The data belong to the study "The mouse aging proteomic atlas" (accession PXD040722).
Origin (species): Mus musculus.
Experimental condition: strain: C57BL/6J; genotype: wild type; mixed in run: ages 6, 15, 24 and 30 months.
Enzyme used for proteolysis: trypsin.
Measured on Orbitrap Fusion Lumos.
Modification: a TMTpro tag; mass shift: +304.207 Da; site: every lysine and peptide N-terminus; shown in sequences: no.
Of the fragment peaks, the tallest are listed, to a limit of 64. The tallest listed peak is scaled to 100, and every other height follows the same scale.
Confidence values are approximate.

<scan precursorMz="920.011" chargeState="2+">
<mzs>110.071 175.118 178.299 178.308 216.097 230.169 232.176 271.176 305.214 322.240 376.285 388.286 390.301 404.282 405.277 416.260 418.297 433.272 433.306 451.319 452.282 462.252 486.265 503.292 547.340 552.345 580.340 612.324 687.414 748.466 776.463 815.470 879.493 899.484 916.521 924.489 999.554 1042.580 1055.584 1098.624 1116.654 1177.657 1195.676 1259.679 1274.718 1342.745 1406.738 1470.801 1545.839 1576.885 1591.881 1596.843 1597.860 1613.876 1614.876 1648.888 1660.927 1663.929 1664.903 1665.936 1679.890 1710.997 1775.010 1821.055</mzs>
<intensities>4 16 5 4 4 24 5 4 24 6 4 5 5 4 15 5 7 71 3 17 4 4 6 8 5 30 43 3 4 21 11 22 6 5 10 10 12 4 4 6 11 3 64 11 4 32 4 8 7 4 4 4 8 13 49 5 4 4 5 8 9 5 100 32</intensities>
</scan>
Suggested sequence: QFPVM(+15.99)TQAISQIR
Reliability: 99%
Modified residues: oxidation on M5 | Monoisotopic mass: 1838.0045 Da | Bond coverage: 9 of 12 | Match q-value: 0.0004 | Protein's organism: Mus musculus
Annotation: 433.27 b1, 1195.68 y11-CH4SO, 580.34 b2, 1342.75 y12-CH4SO, 552.35 a2, 305.21 tag ion, 815.47 y7, 748.47 a4, 175.12 y1, 405.28 a1, 999.55 y9-CH4SO, 1259.68 y11, 776.46 b4, 916.52 y8, 503.29 y4, 486.27 y4-NH3, 1098.62 y10-CH4SO, 1664.90 b12, 899.48 y8-NH3, 416.26 y3, 271.18 y2-NH3, 687.41 y6, 1406.74 y12